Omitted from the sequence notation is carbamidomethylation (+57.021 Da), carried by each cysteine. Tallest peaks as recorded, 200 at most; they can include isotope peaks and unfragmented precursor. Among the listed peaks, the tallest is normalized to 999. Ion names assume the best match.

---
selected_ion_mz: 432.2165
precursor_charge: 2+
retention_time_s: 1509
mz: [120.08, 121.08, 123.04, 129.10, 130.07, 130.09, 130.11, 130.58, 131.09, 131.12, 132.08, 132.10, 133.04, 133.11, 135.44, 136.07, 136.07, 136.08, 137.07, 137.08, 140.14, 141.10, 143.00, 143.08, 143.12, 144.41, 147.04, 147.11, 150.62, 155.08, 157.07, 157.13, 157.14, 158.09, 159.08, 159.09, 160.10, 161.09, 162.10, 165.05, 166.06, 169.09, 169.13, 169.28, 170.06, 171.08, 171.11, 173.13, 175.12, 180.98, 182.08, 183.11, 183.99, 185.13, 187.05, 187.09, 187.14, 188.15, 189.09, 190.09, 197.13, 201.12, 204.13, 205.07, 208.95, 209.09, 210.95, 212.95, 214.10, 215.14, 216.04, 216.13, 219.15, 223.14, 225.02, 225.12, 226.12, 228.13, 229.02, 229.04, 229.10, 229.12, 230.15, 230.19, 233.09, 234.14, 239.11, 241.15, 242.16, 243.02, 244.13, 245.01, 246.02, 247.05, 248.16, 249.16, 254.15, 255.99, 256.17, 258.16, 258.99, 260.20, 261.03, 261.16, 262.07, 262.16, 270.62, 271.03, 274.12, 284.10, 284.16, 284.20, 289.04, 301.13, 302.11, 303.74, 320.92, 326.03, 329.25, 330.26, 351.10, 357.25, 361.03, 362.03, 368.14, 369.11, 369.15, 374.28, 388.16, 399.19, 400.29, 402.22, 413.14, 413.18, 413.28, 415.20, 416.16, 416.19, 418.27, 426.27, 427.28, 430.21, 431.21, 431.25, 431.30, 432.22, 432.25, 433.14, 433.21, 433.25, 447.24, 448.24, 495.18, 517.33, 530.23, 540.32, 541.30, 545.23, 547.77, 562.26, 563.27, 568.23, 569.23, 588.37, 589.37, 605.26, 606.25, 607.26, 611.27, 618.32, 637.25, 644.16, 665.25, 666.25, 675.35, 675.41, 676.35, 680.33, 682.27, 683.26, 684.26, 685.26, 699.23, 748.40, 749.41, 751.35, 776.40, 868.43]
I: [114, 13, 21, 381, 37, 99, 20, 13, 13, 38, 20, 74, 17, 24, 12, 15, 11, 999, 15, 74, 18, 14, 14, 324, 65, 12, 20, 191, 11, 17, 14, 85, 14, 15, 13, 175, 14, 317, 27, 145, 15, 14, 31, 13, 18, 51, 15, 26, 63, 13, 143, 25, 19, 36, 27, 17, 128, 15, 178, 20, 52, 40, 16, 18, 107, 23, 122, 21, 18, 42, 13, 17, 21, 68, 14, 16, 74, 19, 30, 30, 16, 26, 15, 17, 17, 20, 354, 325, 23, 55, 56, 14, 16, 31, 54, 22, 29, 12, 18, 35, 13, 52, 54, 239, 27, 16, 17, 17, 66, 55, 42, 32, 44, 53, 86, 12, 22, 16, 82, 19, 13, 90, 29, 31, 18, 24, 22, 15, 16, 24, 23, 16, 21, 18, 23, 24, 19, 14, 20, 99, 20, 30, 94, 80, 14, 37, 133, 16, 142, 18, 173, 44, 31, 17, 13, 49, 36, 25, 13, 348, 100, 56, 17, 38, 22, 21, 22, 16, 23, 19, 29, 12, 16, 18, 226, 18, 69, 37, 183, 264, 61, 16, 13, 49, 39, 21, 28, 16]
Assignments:
y1: 147.11
y2: 261.16
y3: 447.24
y4: 562.26
y5: 675.35
y6: 776.40
b2: 189.09
y1-H2O: 129.10
y1-NH3: 130.09
y2-NH3: 244.13
y3-NH3: 430.21
y4-NH3: 545.23
b2-H2O: 171.08
b3-H2O: 284.16
b4-H2O: 399.19
a2: 161.09
precursor^2+: 432.22
int IDW: 415.20
int DWN: 416.16
immonium W: 159.09
y1-H2O M+1: 130.11
y1-NH3 M+1: 131.09
immonium W M+1: 160.10
a2 M+1: 162.10
b2 M+1: 190.09
y2 M+1: 262.16
y3 M+1: 448.24
y4 M+1: 563.27
y5 M+1: 676.35
Leading candidate: STIDWNK (confident)
Formula: C38H58N10O13; Calculated monoisotopic mass: 862.4185 Da; Neutral mass: 862.418 Da; Termini: one end was not made by the enzyme; Order taken from the database: none

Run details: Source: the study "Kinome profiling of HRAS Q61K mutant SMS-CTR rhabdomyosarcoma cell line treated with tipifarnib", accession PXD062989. Sample from Homo sapiens. Sample conditions: strain: SMS-CTR; material: rhabdomyosarcoma cell line; genotype: HRAS Q61K mutant; extract: multiplexed kinase inhibitor bead enrichment. Proteolysis: trypsin. Spectra were acquired by HCD fragmentation; the instrument was Q Exactive HF.